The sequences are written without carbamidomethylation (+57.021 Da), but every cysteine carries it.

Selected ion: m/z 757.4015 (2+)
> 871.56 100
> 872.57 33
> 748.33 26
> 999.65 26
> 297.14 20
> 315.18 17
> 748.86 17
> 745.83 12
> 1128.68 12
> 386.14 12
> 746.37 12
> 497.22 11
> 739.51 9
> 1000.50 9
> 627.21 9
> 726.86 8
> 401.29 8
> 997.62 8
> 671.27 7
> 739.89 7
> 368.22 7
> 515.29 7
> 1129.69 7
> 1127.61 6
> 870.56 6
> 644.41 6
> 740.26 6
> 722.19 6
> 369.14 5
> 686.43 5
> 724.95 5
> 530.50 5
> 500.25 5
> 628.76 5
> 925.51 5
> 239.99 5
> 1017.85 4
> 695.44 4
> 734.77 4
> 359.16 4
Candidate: (+27.99)-QTGAEKPLMEILR [0.85]
PTMs: formylation on the N-terminus; Molecular formula: C65H112N18O21S; Calculated monoisotopic mass: 1512.7970 Da; Precursor mass error: -5.7 ppm; Matched intensity: 68%; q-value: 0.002; Order not shown by the fragments: Q1-G3, L8-M9, I11-R13
Ions assigned: {"239.99": "b2-H2O", "297.14": "b3-H2O", "315.18": "b3", "368.22": "b4-H2O", "386.14": "b4", "401.29": "y3", "497.22": "b5-H2O", "500.25": "y8^2", "515.29": "b5", "530.50": "y4", "644.41": "y5-NH3", "740.26": "b7", "748.33": "precursor-H2O^2", "871.56": "y7", "872.57": "y7 13C", "999.65": "y8", "1000.50": "y8 13C", "1128.68": "y9", "1129.69": "y9 13C"}

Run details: Taxon: Prymnesium parvum. The sample: strain: 12B1; material: lyophilized cell pellet; extract: tryptic peptides (urea/SDS lysate). enzyme=trypsin. Fragmentation: CID; instrument: Orbitrap Fusion. Low-resolution MS/MS; allow 0.5 m/z on fragment masses.